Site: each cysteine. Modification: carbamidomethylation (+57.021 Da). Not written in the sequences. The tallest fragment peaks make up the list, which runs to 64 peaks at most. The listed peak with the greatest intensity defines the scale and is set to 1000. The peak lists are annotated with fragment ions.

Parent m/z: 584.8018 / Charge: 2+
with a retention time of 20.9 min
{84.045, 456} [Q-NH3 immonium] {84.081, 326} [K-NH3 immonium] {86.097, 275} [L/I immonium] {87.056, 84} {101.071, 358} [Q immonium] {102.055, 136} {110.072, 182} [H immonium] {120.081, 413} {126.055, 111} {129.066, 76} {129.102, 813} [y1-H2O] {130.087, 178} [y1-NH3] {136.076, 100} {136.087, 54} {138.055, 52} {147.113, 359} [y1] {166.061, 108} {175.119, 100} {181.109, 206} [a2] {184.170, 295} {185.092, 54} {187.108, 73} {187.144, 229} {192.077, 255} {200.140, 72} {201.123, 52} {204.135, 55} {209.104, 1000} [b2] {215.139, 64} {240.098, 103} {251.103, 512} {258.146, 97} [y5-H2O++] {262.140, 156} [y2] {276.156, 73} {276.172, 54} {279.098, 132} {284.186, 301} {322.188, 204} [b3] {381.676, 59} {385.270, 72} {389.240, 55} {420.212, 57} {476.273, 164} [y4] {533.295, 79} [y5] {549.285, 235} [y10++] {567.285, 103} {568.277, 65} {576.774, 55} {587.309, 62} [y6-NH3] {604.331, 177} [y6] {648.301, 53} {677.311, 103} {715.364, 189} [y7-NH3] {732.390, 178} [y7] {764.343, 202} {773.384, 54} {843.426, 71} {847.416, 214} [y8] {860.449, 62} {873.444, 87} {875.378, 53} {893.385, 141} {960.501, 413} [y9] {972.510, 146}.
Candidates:
  AHLDQAGTLDK, near certain
Modifications: none
Monoisotopic mass: 1167.5884 Da
Backbone bonds with an ion: 9 of 10
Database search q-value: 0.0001
Source protein: Ankyrin repeat protein 1 (GL50803_0016156, A8BX32)
Species: Giardia intestinalis
Observed mass: 1167.589 Da
Residues the ladder does not order: T8-L9

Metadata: Taxon: Giardia lamblia ATCC 50803. Experimental condition: material: trophozoite cells; medium: TYI-S-33; strain: WB-C6; genotype: parental, metronidazole sensitive. Cleaved with trypsin. The fragmentation method was HCD, and the measurements were made on Q Exactive Plus.